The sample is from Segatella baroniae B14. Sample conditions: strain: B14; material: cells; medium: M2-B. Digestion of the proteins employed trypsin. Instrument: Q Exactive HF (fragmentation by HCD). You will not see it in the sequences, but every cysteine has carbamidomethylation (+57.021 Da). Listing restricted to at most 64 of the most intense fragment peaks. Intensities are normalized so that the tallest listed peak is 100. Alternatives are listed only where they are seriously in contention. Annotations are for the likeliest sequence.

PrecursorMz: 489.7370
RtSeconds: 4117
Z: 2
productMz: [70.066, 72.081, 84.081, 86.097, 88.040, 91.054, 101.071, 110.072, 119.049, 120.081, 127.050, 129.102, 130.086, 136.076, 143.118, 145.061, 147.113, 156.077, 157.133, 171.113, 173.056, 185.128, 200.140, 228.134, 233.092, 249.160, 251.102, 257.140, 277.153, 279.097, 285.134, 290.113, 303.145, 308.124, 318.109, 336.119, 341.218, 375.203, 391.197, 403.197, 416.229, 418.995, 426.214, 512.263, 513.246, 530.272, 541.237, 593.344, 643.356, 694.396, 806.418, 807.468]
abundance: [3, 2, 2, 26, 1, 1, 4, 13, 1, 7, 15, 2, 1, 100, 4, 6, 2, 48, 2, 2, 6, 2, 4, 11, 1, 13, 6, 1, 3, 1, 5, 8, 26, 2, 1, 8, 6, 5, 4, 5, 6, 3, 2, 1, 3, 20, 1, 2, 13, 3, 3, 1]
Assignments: y1 = 156.077, y2 = 303.145, y3 = 416.229, y4 = 530.272, y5 = 643.356, y6 = 806.418, b2 = 173.056, b3 = 336.119, y2-H2O = 285.134, y4-H2O = 512.263, y4-NH3 = 513.246, b3-H2O = 318.109, a2 = 145.061, a3 = 308.124, internal-LN-CO = 200.140, internal-LN = 228.134, internal-YL-CO = 249.160, internal-DY-CO = 251.102, internal-YL = 277.153, internal-DY = 279.097, internal-LNL = 341.218, internal-NLF = 375.203, internal-YLN = 391.197, imm. L/I = 86.097, imm. D = 88.040, imm. H = 110.072, imm. F = 120.081, imm. Y = 136.076
Peptide matches: {"GDYLNLFH": "high"}
PTMs: none
Molecular formula: C46H63N11O13
Monoisotopic mass: 977.4607 Da
Precursor mass error: -1.3 ppm
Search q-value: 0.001
Protein: Putative polygalacturonase (PBR_0366, D8DY17)
Residues: 150-157
Organism: Segatella baroniae
Observed mass: 977.459 Da
Residues the ladder does not order: G1-D2